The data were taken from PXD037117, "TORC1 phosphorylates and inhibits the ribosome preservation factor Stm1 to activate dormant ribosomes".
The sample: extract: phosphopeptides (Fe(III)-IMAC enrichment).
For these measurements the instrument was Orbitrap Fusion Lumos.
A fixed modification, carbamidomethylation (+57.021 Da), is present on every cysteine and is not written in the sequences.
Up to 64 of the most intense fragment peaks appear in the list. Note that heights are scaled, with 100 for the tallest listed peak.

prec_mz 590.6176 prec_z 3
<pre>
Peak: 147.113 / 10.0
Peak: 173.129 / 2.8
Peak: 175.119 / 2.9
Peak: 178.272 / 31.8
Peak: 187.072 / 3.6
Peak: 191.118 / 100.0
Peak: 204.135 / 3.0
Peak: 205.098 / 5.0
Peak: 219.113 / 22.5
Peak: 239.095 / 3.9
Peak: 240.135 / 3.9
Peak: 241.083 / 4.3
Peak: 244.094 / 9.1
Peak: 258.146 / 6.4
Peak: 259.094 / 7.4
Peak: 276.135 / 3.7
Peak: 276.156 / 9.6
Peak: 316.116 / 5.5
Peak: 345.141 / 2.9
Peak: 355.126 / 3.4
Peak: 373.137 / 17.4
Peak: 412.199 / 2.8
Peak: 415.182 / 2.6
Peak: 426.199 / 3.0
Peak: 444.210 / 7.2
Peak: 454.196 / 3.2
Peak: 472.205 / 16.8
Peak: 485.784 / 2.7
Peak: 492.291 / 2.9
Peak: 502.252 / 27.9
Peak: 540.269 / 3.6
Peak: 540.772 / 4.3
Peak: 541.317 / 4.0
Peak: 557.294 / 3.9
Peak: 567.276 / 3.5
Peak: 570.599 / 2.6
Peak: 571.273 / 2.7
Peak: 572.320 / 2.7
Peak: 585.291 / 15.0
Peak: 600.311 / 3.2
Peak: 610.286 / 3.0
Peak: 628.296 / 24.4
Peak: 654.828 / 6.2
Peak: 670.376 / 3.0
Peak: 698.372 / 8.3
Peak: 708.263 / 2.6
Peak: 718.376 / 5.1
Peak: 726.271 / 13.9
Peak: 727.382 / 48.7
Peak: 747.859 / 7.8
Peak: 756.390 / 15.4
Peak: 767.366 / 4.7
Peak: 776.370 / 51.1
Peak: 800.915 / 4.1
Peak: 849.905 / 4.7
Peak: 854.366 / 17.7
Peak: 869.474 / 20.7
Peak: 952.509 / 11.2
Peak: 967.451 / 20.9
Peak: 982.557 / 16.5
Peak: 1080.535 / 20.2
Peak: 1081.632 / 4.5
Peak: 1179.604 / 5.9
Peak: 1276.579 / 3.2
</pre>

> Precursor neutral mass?
1768.831 Da, obtained as 3 × (m/z − 1.00728).

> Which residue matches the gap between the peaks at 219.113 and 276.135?
The gap is 57.022, which matches glycine (G), residue mass 57.021.

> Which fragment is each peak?
147.113	y1
276.156	y2
502.252	y4
726.271	y6
854.366	y7
967.451	y8
1080.535	y9
540.772	y9++
1179.604	y10
654.828	y11++
776.370	y14++
849.905	y15++
219.113	b2
276.135	b3
258.146	y2-H2O
571.273	y5-H3PO4
628.296	y6-H3PO4
708.263	y6-H2O
355.126	y6-NH3++
756.390	y7-H3PO4
869.474	y8-H3PO4
982.557	y9-H3PO4
1081.632	y10-H3PO4
541.317	y10-H3PO4++
727.382	y14-H3PO4++
767.366	y14-H2O++
800.915	y15-H3PO4++
191.118	a2
187.072	internal GE
205.098	internal FG
241.083	internal EE-H2O
244.094	internal GGE
259.094	internal EE
316.116	internal GEE
373.137	internal GGEE
415.182	internal GEEV

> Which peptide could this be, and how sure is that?
AFGGEEVILKGS(ph)PEEK
Confidence: secure, 99%

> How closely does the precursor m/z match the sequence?
With a calculated m/z of 590.6168, the error comes to +1.4 ppm.

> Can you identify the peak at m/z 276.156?
That's y2 at m/z 276.156, in other words the last 2 residues (EK), charge 1+.

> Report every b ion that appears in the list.
b2 and b3.